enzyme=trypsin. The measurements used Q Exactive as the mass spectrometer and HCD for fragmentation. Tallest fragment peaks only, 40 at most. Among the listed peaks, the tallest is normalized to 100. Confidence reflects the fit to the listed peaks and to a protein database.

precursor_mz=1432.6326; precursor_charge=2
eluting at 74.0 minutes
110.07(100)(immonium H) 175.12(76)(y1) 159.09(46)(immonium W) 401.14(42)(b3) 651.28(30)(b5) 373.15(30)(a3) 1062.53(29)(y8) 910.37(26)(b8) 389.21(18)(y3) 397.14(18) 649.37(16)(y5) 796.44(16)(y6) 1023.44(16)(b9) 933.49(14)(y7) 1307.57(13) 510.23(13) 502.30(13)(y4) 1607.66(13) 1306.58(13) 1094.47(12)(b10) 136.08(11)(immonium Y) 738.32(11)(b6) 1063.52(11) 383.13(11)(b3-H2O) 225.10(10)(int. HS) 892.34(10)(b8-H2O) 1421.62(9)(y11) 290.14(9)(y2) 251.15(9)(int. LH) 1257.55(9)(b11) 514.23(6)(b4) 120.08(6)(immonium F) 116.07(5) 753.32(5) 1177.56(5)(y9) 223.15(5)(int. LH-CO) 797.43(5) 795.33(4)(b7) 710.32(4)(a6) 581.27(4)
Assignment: [+42.0106]-DGWLHSGDIAYWDEDEHFFIVDR
Posterior probability: 0.40
Other contenders: [+42.0106]-DGWLHSGDLAYWDEDEHFFIVDR, probability 0.40
The I/L forms fit the peaks equally well.
Measured neutral mass: 2863.251 Da